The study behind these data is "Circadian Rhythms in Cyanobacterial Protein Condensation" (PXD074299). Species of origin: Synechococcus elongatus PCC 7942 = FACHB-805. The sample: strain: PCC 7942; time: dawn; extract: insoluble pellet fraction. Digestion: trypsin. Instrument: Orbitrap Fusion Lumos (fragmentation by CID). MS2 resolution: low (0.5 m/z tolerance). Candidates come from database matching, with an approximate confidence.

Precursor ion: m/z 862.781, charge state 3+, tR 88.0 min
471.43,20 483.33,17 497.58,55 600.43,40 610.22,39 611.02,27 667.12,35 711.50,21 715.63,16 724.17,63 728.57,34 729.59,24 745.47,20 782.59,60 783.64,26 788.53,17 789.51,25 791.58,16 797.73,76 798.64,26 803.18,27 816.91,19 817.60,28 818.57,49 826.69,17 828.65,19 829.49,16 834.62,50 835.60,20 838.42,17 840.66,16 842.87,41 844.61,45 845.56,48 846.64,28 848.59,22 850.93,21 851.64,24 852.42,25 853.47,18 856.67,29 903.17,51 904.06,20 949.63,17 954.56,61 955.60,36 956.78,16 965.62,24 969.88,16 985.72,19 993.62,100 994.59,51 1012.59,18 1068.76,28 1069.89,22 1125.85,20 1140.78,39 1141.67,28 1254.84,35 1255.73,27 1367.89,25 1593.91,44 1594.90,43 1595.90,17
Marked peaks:
- b2, 471.43
- b6++, 497.58
- b3, 600.43
- b9++, 667.12
- b4-NH3, 711.50
- b10++, 724.17
- b4, 728.57
- y6, 782.59
- y6 isotope, 783.64
- y13-H2O++, 788.53
- y13++, 797.73
- b11++, 816.91
- b12++, 845.56
- b5, 856.67
- b13++, 903.17
- y8, 954.56
- y8 isotope, 955.60
- a6, 965.62
- b6, 993.62
- b6 isotope, 994.59
- b16++, 1068.76
- y9, 1140.78
- y9 isotope, 1141.67
- y10, 1254.84
- y10 isotope, 1255.73
- y11, 1367.89
- y13, 1593.91
- y13 isotope, 1594.90
Peptide call: [TMT6plex]-QLEQQHPELNWGDFAILYR (confidence 99%)
Mods: a TMT 6/10/11-plex tag on the N-terminus; Share of listed intensity explained: 57%; Bond coverage: 12 of 18; Observed mass: 2585.321 Da